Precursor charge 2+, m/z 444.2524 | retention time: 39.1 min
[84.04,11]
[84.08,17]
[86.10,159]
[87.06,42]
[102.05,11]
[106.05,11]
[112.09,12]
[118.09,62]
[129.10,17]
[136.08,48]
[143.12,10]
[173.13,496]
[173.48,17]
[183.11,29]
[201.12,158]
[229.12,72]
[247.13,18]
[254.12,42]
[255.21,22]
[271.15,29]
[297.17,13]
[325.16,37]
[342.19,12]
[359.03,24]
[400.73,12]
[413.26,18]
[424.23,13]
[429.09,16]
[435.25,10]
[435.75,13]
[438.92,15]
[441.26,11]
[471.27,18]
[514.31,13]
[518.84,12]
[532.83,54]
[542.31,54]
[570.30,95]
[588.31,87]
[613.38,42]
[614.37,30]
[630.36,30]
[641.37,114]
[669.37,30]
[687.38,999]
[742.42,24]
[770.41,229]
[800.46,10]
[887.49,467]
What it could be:
- SLGGRAVEV (0.99)
Mods: none | Formula: C37H66N12O13 | Calculated monoisotopic mass: 886.4872 Da | Precursor error: +3.4 ppm | Intensity explained: 82% | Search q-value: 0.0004 | Protein match: Neuroblast differentiation-associated protein AHNAK (AHNAK, Q09666) | Species: Homo sapiens | Observed mass: 886.490 Da | Residues the ladder does not order: G4-R5
Peaks accounted for: 84.04 (immonium E-18), 86.10 (immonium L/I), 102.05 (immonium E), 112.09 (immonium R-17), 118.09 (y1), 173.13 (a2), 183.11 (b2-18), 201.12 (b2), 229.12 (y2-18), 247.13 (y2), 271.15 (internal GGR), 342.19 (internal GGRA), 400.73 (y8^2), 435.25 (precursor-18^2), 471.27 (b5), 514.31 (a6), 542.31 (b6), 613.38 (a7), 630.36 (y6), 641.37 (b7), 669.37 (y7-18), 687.38 (y7), 742.42 (a8), 770.41 (b8), 800.46 (y8), 887.49 (precursor)

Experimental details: Biological source: Homo sapiens. The sample: run type: fraction series; strain: SK-N-MC expressing HLA-A*02:01; material: cells; health: Ewing sarcoma; treatment: untreated; extract: HLA class I peptides (bb7.2 immunoprecipitation); fraction: 5. A protease was not used on the sample before the peptides were measured. These spectra were measured on Orbitrap Fusion.